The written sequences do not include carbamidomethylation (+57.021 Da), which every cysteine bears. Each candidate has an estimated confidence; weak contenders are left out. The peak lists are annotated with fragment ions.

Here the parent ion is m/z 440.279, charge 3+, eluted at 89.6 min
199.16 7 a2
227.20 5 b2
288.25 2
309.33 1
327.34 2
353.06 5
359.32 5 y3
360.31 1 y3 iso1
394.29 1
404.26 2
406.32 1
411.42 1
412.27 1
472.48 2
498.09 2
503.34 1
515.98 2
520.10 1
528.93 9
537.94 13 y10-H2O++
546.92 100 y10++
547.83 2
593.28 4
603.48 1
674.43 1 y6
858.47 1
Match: LIPHLATTIALR
Confidence: 0.99
PTMs: none
Formula: C61H107N17O15
Calculated mass: 1317.8133 Da
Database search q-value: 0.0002
Species: Drosophila melanogaster
Neutral mass: 1317.815 Da

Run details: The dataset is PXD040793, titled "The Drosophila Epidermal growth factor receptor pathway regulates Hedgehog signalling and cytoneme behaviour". Species: Drosophila melanogaster. Conditions of this sample: material: whole larvae; genotype: act-Gal4, Gal80ts > UAS-Ihog-RFP; treatment: RFP-Trap pull-down of Ihog-RFP; time: 18 h transgene expression; extract: RFP-Trap immunoprecipitate. The protein sample was treated with trypsin for digestion. The measurements used LTQ Orbitrap Velos as the mass spectrometer and CID for fragmentation. The fragment scans are low resolution (about ±0.5 m/z).